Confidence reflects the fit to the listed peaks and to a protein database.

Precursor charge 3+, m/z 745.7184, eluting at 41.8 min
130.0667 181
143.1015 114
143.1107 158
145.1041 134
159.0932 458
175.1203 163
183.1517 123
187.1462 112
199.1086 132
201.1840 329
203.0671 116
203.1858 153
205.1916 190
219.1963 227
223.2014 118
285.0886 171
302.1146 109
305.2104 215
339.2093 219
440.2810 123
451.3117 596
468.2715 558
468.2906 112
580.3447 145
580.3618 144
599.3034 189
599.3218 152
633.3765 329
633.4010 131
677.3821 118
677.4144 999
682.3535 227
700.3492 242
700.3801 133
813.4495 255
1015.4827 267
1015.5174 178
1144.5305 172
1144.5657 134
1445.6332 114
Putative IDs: {"[iTRAQ8plex]-YMTISDEWDIPEK[iTRAQ8plex]": "99%"}
Modified residues: an iTRAQ 8-plex tag on the N-terminus and an iTRAQ 8-plex tag on K13
Precursor error: -2.5 ppm
Bond coverage: 9 of 12
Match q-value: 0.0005
Precursor neutral mass: 2234.133 Da
Fragment ions:
130.0667 181 ?
143.1015 114 ?
143.1107 158 ?
145.1041 134 ?
159.0932 458 W immonium
175.1203 163 ?
183.1517 123 ?
187.1462 112 ?
199.1086 132 ?
201.1840 329 ?
203.0671 116 int. SD
203.1858 153 ?
205.1916 190 ?
219.1963 227 ?
223.2014 118 ?
285.0886 171 ?
302.1146 109 int. WD
305.2104 215 cleaved tag
339.2093 219 y3++
440.2810 123 a1
451.3117 596 y1
468.2715 558 b1
468.2906 112 ?
580.3447 145 ?
580.3618 144 y2
599.3034 189 ?
599.3218 152 b2
633.3765 329 ?
633.4010 131 ?
677.3821 118 ?
677.4144 999 y3
682.3535 227 b3-H2O
700.3492 242 ?
700.3801 133 ?
813.4495 255 b4
1015.4827 267 ?
1015.5174 178 b6
1144.5305 172 ?
1144.5657 134 b7
1445.6332 114 b9

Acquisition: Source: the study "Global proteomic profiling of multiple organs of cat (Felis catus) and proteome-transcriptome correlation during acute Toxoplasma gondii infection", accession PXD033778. The sample comes from Felis catus. Sample conditions: time: 7 days post-infection. Proteolysis: trypsin. MS/MS acquired on TripleTOF 5600.